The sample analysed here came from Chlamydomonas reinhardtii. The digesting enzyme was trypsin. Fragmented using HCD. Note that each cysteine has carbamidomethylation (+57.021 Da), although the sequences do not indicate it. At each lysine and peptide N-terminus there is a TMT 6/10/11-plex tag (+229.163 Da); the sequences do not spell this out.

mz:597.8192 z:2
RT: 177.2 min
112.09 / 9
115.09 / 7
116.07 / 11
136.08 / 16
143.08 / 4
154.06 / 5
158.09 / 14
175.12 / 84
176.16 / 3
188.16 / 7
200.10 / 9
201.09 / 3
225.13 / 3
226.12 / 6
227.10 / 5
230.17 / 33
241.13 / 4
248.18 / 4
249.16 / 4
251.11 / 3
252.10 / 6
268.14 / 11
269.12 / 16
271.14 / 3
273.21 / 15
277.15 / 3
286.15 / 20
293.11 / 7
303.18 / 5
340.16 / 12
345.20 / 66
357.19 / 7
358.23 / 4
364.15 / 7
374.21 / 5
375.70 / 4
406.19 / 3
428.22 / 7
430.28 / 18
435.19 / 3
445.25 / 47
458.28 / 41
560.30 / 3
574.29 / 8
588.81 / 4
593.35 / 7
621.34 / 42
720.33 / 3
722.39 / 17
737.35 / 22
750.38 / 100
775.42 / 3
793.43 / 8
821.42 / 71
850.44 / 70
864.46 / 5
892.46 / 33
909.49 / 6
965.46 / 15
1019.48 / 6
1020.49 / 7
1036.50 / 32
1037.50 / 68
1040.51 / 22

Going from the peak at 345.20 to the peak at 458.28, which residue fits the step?
The gap amounts to 113.08; the matching residue is leucine or isoleucine (L/I) at residue mass 113.08.

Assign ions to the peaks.
175.12 y1 +R, 303.18 y2 +Q, 374.21 y3 +A, 445.25 y4 +A, 574.29 y5 +E, 737.35 y6 +Y, 850.44 y7 +I, 345.20 b1 +D, 458.28 b2 +I, 621.34 b3 +Y, 750.38 b4 +E, 821.42 b5 +A, 892.46 b6 +A, 158.09 y1-NH3, 286.15 y2-NH3, 357.19 y3-NH3, 428.22 y4-NH3, 720.33 y6-NH3, 430.28 a2, 593.35 a3, 722.39 a4, 793.43 a5, 864.46 a6, 588.81 precursor-H2O²⁺, 115.09 AA-CO internal, 143.08 AA internal, 200.10 AQ internal, 201.09 EA internal, 249.16 IY-CO internal, 271.14 AAQ internal, 277.15 IY internal, 293.11 YE internal, 364.15 YEA internal, 406.19 IYE internal, 435.19 YEAA internal, 112.09 imm R-NH3, 136.08 imm Y, 230.17 tag ion

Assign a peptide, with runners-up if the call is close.
DIYEAAQR
Reliability: very high
Other candidates: none found

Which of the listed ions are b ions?
b1, b2, b3, b4, b5 and b6.

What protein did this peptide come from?
Uncharacterized protein (CHLRE_09g407250v5, A8J7T3), residues 11 to 18.

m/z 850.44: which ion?
The identity of the m/z 850.44 peak is y7: the last 7 residues (IYEAAQR), charge 1+.